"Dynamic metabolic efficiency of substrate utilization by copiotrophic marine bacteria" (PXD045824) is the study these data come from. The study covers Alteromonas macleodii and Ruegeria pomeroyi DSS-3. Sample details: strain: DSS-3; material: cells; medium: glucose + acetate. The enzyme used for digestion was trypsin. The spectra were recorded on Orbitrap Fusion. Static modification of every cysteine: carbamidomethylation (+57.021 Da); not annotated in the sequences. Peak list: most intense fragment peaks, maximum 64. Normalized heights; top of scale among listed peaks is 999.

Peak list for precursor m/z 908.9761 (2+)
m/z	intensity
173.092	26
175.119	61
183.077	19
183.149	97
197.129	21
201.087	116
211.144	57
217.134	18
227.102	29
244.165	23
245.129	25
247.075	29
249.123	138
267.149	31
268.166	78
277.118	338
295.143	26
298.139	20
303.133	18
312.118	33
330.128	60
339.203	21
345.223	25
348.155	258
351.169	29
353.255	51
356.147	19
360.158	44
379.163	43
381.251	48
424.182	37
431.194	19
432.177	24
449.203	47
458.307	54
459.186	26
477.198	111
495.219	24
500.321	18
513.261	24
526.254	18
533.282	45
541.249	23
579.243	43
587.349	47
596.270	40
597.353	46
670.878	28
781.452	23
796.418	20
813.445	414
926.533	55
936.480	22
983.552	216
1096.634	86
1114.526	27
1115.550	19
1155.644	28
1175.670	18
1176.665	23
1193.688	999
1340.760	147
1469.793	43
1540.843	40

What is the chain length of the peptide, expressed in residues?
Number of residues: 16.

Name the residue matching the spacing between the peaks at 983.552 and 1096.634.
Spacing 113.082 -> leucine or isoleucine (L/I), residue mass 113.084.

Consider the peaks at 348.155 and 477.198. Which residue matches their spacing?
Gap of 129.043 observed, consistent with residue mass 129.043 for glutamate (E).

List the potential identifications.
FEAEFPLGLPEELGLR [firm, 99%]

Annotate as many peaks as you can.
175.119,y1 +R
345.223,y3 +GL
458.307,y4 +L
587.349,y5 +E
813.445,y7 +PE
926.533,y8 +L
983.552,y9 +G
1096.634,y10 +L
1193.688,y11 +P
597.353,y11²⁺
1340.760,y12 +F
670.878,y12²⁺
1469.793,y13 +E
1540.843,y14 +A
277.118,b2 +FE
348.155,b3 +A
477.198,b4 +E
796.418,y7-NH3
1175.670,y11-H2O
1176.665,y11-NH3
459.186,b4-H2O
249.123,a2
449.203,a4
173.092,int. EA-CO
183.077,int. EA-H2O
183.149,int. PL-CO
201.087,int. EA
211.144,int. PL
217.134,int. FP-CO
227.102,int. PE
245.129,int. FP
268.166,int. PLG
312.118,int. EAE-H2O
330.128,int. EAE
356.147,int. PEE
381.251,int. PLGL
526.254,int. PEELG